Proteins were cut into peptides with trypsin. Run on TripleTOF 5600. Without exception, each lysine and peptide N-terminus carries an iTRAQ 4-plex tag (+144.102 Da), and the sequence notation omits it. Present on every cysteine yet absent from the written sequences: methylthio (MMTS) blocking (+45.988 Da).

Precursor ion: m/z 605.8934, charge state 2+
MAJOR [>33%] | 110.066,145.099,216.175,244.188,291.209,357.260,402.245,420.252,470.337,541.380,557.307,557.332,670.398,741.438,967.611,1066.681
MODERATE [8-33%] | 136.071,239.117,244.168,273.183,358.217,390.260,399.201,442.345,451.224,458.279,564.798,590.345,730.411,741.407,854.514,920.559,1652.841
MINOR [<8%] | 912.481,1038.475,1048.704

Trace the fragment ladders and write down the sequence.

Precursor (2+) at m/z 605.8934: neutral mass 1209.772 Da.

Stepping through the y ions from the C-terminus, beginning from water plus a proton (19.018):
y1 291.209: +272.191 = K(+144.10)
y2 420.252: +129.043 = E
y3 557.307: +137.055 = H
y4 670.398: +113.091 = L/I
y5 741.438: +71.040 = A
y6 854.514: +113.076 = L/I
y7 967.611: +113.097 = L/I
From the last y ion to the intact peptide (MH+): 243.17 = V with the terminal +144.10

b ladder from the N-terminus, baseline proton = 1.007:
b2 357.260: +356.253 = maybe L/I + V, after taking off the terminal +144.10; order not shown
b3 470.337: +113.077 = L/I
b4 541.380: +71.043 = A
b 920.559: +379.179 = unidentified residues
From the last b ion to the whole peptide (MH+, less water): 272.21 = K(+144.10)

Peptide matched to the spectrum: VLIALHEK, computed mass 1209.769 Da. Note that the steps do not separate L from I.

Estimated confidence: 99%
Labelled peaks: 291.209: y1, 357.260: b2, 402.245: y2-18, 420.252: y2, 442.345: a3, 451.224: int(ALHE), 470.337: b3, 541.380: b4, 557.307: y3, 670.398: y4, 741.438: y5, 854.514: y6, 920.559: b7, 967.611: y7